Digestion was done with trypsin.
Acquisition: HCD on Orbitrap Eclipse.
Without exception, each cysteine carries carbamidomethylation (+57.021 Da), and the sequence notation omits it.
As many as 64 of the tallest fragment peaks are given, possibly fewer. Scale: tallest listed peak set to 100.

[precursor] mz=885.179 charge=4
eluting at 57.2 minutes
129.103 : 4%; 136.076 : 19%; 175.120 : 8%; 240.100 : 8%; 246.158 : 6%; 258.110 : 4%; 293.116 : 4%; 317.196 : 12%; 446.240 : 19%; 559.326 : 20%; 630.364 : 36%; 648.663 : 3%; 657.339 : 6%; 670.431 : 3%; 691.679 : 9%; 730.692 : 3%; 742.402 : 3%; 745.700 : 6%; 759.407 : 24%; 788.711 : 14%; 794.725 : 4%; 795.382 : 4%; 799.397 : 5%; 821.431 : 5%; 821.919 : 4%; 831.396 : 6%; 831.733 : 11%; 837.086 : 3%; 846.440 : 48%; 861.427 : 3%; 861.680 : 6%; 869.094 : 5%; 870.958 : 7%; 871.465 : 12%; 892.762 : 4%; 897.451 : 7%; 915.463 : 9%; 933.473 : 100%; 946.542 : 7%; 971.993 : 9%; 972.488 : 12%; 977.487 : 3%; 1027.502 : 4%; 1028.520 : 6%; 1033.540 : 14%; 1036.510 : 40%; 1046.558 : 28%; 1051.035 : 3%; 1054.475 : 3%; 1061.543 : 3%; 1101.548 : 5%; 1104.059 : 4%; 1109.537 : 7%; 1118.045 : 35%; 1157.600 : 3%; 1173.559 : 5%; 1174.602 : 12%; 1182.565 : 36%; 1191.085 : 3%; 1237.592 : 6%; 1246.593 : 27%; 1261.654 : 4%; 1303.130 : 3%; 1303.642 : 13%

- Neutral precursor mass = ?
  Neutral mass = 4 × (m/z − 1.00728) = 3536.687 Da.

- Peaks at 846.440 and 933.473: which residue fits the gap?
  Peak-to-peak difference 87.033; matches serine (S), residue mass 87.032.

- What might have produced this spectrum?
  KKAKVDEFPLCGHMVSDEYEQLSSEALEAAR (0.99)

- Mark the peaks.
  * 129.103 = b2 2+
* 136.076 = imm Y
* 175.120 = y1
* 240.100 = internal EQ-H2O
* 246.158 = y2
* 258.110 = internal EQ
* 293.116 = internal EY
* 317.196 = y3
* 446.240 = y4
* 559.326 = y5
* 630.364 = y6
* 670.431 = b6
* 745.700 = b19 3+
* 759.407 = y7
* 788.711 = b20 3+
* 821.431 = b14 2+
* 831.396 = b21 3+
* 831.733 = b21 3+ M+1
* 846.440 = y8
* 869.094 = b22 3+
* 870.958 = b15 2+
* 871.465 = b15 2+ M+1
* 915.463 = y9-H2O
* 933.473 = y9
* 946.542 = b8
* 971.993 = b17 2+
* 972.488 = b17 2+ M+1
* 1027.502 = b18-H2O 2+
* 1036.510 = b18 2+
* 1046.558 = y10
* 1109.537 = b19-NH3 2+
* 1118.045 = b19 2+
* 1157.600 = y11-NH3
* 1173.559 = b20-H2O 2+
* 1182.565 = b20 2+
* 1237.592 = b21-H2O 2+
* 1246.593 = b21 2+
* 1303.130 = b22 2+

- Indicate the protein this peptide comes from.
  Large ribosomal subunit protein uL16 (RPL10, P27635), residues 39 to 69.

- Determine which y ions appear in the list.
  y1, y2, y3, y4, y5, y6, y7, y8, y9 and y10.